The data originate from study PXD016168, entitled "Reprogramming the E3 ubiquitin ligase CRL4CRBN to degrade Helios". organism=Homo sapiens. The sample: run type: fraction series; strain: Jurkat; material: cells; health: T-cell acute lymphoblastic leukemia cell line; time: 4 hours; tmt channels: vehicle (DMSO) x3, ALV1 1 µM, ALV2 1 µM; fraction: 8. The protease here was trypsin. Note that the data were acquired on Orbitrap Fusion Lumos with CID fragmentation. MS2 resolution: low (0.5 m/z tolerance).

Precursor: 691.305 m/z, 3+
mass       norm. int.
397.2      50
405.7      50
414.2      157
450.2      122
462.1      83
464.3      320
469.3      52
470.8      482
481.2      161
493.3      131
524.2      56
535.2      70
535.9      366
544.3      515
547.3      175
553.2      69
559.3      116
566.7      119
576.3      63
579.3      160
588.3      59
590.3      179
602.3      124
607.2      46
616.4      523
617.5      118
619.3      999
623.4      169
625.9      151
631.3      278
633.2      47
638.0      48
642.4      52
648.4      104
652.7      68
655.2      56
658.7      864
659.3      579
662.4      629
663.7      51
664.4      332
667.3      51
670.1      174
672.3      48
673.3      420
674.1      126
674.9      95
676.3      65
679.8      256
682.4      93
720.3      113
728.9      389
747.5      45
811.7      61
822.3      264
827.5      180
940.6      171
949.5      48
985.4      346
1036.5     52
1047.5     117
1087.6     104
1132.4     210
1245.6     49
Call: [+229.1629]-SANNPNLM[+15.9949]YQDEC[+57.0215]DR
Assignment confidence: firm, 99%
Modifications: a TMT 6/10/11-plex tag on the N-terminus, oxidation on M8 and carbamidomethylation on C13
Elemental formula: C80[13C]4H131N24[15N]O32S2
Intensity explained: 36%
Protein: Probable ATP-dependent RNA helicase DDX17 (DDX17, Q92841)
Residues the ladder does not order: S1-N4, P5-N6, Q10-D11, C13-D14
Peaks accounted for: 450.2 = y3 | 470.8 = b7++ | 493.3 = y7++ | 544.3 = b8++ | 566.7 = y8++ | 579.3 = y4 | 616.4 = b4 | 617.5 = b4 13C | 623.4 = y9++ | 625.9 = b9++ | 676.3 = y5-H2O | 728.9 = y11++ | 747.5 = b11++ | 822.3 = y6 | 827.5 = b6 | 940.6 = b7 or b14-H2O++ | 949.5 = b14++ | 985.4 = y7 | 1087.6 = b8 | 1132.4 = y8 | 1245.6 = y9